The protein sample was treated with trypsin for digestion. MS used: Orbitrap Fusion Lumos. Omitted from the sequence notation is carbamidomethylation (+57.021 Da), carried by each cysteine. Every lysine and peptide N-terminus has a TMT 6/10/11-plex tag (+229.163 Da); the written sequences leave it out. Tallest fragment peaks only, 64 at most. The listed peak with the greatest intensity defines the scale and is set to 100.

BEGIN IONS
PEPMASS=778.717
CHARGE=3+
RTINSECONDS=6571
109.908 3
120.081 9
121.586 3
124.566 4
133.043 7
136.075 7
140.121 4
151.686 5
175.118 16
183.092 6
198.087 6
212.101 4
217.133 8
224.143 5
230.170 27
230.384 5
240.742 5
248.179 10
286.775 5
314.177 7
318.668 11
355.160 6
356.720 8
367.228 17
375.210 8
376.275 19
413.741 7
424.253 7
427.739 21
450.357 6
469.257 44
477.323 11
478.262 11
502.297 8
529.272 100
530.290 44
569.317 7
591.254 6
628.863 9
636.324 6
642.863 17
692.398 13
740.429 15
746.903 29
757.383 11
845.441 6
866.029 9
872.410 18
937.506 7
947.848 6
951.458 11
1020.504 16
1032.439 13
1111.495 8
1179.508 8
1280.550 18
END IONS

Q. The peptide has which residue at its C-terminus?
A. The residue is arginine (R).

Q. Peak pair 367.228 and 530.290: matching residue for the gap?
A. Difference 163.062, in line with tyrosine (Y) (residue mass 163.063).

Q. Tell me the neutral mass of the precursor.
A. 2333.129 Da, obtained as 3 × (m/z − 1.00728).

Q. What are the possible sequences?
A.
  HYPLNTVTFCDLDPQER (0.99)

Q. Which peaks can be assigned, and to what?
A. y(1) = 175.118; y(4) = 529.272; y(6) = 757.383; y(7) = 872.410; y(8) = 1032.439; y(9) = 1179.508; y(10) = 1280.550; b(1) = 367.228; b(2) = 530.290; b(3)^2 = 314.177; b(4) = 740.429; b(5)^2 = 427.739; b(6)^2 = 478.262; b(6)-H2O = 937.506; b(6)-H2O^2 = 469.257; b(8)-H2O^2 = 569.317; a(2) = 502.297; PQE internal = 355.160; immonium F = 120.081; immonium C(cam) = 133.043; immonium Y = 136.075; intact tag = 230.170